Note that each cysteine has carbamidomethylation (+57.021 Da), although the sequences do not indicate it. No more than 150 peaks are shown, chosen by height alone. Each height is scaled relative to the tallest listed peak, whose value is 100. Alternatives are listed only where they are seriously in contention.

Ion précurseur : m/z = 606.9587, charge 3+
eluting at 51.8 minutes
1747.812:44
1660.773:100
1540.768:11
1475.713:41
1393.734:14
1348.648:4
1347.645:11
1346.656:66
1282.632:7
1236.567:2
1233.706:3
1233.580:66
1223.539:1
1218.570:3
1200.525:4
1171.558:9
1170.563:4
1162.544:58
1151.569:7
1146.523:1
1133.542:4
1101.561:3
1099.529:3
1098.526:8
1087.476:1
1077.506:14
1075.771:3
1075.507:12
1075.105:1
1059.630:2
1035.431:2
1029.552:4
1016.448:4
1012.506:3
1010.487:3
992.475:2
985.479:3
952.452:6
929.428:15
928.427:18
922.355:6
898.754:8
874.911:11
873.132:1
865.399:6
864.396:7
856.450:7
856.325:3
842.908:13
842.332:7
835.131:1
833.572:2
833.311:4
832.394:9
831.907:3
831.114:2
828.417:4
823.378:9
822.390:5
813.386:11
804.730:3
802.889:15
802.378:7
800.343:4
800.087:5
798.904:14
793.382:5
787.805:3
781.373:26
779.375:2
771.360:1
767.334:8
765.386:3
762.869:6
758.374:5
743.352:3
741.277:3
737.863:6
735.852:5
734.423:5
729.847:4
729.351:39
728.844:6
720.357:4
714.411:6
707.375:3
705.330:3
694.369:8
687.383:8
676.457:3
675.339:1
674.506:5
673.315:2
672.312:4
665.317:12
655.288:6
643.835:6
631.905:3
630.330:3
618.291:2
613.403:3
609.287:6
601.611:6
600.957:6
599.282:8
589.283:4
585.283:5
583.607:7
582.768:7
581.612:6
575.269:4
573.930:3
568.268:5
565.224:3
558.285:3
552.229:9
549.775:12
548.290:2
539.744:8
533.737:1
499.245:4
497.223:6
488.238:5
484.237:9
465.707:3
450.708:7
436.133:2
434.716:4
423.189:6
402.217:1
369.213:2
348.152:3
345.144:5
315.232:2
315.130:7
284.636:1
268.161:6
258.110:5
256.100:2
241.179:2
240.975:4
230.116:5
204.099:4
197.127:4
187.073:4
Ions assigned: y3 = 423.189, y4 = 552.229, y6 = 781.373, y7 = 928.427, y8 = 1075.507, y9 = 1162.544, y10 = 1233.580, y11 = 1346.656, y12++ = 737.863, y13++ = 802.378, y14 = 1660.773, y15 = 1747.812, b4 = 345.144, y5-CH4SO = 589.283, y11-NH3++ = 665.317, y12-H2O++ = 728.844, y12-NH3++ = 729.351, y13-H2O++ = 793.382, y14-NH3++ = 822.390, b6-H2O = 568.268, b11-NH3++ = 575.269, parent-H2O+++ = 600.957, int. GEQ = 315.130, y12-NH3++ iso1 = 729.847, y7 iso1 = 929.428
Best candidate: ASGEQLASFFKTEM[Oxidation]EK, probability 0.99
Mods: oxidation on M14
Calculated monoisotopic mass: 1817.8506 Da
Error: +2.0 ppm
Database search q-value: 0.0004

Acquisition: The protease here was trypsin. Instrument for these spectra: timsTOF Pro.